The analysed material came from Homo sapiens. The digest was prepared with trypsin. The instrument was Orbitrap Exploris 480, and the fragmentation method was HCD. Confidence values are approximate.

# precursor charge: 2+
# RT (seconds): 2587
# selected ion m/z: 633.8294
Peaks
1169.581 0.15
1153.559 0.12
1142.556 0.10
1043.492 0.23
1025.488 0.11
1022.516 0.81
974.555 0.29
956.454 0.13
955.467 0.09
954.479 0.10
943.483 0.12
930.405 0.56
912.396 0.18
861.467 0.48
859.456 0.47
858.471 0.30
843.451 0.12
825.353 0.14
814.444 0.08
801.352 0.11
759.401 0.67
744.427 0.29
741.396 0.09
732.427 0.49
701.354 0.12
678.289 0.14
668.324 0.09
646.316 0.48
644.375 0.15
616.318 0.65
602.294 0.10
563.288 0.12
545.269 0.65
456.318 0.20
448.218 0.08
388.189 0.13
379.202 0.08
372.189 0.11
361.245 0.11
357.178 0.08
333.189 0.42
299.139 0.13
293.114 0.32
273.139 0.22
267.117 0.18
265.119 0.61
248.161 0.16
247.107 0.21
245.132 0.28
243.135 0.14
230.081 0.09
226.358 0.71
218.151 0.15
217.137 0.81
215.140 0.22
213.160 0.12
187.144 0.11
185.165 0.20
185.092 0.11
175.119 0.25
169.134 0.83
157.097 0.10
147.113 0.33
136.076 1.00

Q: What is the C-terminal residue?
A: Lysine, i.e. K.

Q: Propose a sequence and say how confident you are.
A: EYLEGSNLITK
How sure: 90%
Competing matches: -

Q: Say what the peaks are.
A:
mz,ion
136.076,imm. Y
147.113,y1
248.161,y2
265.119,a2
293.114,b2
361.245,y3
372.189,int GSNL
388.189,b3-H2O
456.318,y4-H2O
732.427,y7
843.451,y8-H2O
861.467,y8
974.555,y9

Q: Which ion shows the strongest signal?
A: The ion observed at m/z 136.076 is imm. Y. It represents the immonium ion of tyrosine.

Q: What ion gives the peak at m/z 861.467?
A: m/z 861.467 is y8: the last 8 residues (EGSNLITK), charge 1+.